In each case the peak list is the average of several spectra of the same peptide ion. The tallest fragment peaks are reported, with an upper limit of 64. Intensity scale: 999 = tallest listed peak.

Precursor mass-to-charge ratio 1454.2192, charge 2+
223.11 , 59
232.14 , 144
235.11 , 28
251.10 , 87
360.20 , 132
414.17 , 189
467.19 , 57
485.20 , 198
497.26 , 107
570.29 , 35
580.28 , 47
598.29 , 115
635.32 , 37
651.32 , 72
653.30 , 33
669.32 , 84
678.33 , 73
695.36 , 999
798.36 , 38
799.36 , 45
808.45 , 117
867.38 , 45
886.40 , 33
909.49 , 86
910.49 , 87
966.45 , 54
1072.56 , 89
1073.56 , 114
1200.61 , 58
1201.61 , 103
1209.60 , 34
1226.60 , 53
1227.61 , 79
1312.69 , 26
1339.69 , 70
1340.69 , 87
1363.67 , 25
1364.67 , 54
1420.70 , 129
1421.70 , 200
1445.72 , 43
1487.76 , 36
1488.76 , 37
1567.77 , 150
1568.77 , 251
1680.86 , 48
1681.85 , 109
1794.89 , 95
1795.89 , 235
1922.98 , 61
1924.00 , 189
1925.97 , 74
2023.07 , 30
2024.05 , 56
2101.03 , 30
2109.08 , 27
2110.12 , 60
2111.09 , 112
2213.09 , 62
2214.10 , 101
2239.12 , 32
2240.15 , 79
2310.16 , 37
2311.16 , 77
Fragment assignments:
223.11 a2
232.14 y2
235.11 internal YA
251.10 b2
360.20 y3
414.17 b3
467.19 b4-H2O
485.20 b4
497.26 y4
570.29 a5
580.28 b5-H2O
598.29 b5
651.32 b6-H2O
669.32 b6
678.33 y6-NH3
695.36 y6
798.36 b7
808.45 y7
867.38 b8-H2O
909.49 y8
910.49 y8 isotope
966.45 b9-H2O
1072.56 y9
1073.56 y9 isotope
1200.61 y10
1209.60 b11-H2O
1227.61 b11
1312.69 a12
1340.69 b12
1363.67 y11
1420.70 y12
1421.70 y12 isotope
1445.72 precursor-NH3(2+)
1487.76 b13
1488.76 b13 isotope
1567.77 y13
1568.77 y13 isotope
1680.86 y14
1795.89 y15
1924.00 y16
2023.07 y17
2024.05 y17 isotope
2110.12 y18
2111.09 y18 isotope
2213.09 b19
2214.10 b19 isotope
2239.12 y19
2240.15 y19 isotope
2310.16 b20
2311.16 b20 isotope
What it could be: {"SYYALAESVKN[Deamidated]IFGYQYTIPTHQGR": "near certain"}
Elemental formula: C134H195N33O40
Calculated mass: 2906.4239 Da
Protein match: Tryptophanase (tnaA, P0A853)

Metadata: This one is from Escherichia coli. Fragmentation by HCD.